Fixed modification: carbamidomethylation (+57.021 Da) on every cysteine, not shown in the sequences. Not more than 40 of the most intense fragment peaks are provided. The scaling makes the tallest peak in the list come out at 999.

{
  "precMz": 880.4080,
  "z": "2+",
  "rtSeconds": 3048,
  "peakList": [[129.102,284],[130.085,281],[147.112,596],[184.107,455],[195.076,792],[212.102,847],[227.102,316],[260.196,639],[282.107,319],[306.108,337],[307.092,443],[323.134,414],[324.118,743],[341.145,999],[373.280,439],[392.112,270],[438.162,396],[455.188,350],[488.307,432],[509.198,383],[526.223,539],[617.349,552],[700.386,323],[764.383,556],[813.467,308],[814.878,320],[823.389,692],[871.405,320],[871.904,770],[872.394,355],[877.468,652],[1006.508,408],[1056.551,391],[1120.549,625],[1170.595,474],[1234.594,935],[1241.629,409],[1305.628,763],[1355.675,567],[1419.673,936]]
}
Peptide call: NPENANNELM(ox)EDLLK (confidence 0.50); alternatively NPENANNEIM(ox)EDLLK (confidence 0.50)
The sequence fits with Ile and with Leu.
Observed mass: 1758.801 Da
Matched peaks for the leading candidate:
m/z 129.102: y1-H2O+
m/z 130.085: y1-NH3+
m/z 147.112: y1+
m/z 184.107: a2+
m/z 195.076: b2-NH3+
m/z 212.102: b2+
m/z 227.102: internal-PE
m/z 260.196: y2+
m/z 323.134: b3-H2O+
m/z 324.118: b3-NH3+
m/z 341.145: b3+
m/z 373.280: y3+
m/z 392.112: internal-M(ox)ED
m/z 438.162: b4-NH3+
m/z 455.188: b4+
m/z 488.307: y4+
m/z 509.198: b5-NH3+
m/z 526.223: b5+
m/z 617.349: y5+
m/z 700.386: y6-CH4SO+
m/z 764.383: y6+
m/z 813.467: y7-CH4SO+
m/z 814.878: y14-NH3++
m/z 823.389: y14++
m/z 871.405: p-H2O++
m/z 871.904: p-NH3++
m/z 877.468: y7+
m/z 1006.508: y8+
m/z 1056.551: y9-CH4SO+
m/z 1120.549: y9+
m/z 1170.595: y10-CH4SO+
m/z 1234.594: y10+
m/z 1241.629: y11-CH4SO+
m/z 1305.628: y11+
m/z 1355.675: y12-CH4SO+
m/z 1419.673: y12+

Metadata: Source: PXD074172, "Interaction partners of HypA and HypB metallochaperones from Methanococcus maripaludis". The sample derives from Methanococcus maripaludis. The sample: material: Strep-Tactin affinity-purified protein complexes. Proteolysis was carried out with trypsin. What were the spectra measured on? Orbitrap Fusion Lumos.